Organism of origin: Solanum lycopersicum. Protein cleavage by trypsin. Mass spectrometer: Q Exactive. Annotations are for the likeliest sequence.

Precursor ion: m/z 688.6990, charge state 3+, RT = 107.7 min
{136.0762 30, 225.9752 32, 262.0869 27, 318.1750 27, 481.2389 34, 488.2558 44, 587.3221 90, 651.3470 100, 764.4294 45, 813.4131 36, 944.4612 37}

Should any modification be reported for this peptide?
Yes. To report: oxidation on M2.

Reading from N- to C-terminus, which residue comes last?
Lysine, K.

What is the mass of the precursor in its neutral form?
2063.075 Da [(m/z − 1.00728) × 3].

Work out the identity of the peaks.
y6 651.3470; b5 587.3221; y7 764.4294; b4 488.2558; b8 944.4612; b7 813.4131; y4 481.2389; immonium Y 136.0762; y3 318.1750; b2 262.0869

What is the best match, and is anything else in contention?
NM(ox)IIVPEMIGSVIGIYNGK
Est. probability: 99%

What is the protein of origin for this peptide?
40S ribosomal protein S15 (LOC101249784, A0A3Q7F5X2), residues 88 to 106.

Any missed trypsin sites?
Zero missed sites.

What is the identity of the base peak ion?
m/z 651.3470, ion y6, the last 6 residues (GIYNGK), charge 1+.

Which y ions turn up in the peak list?
y3, y4, y6 and y7.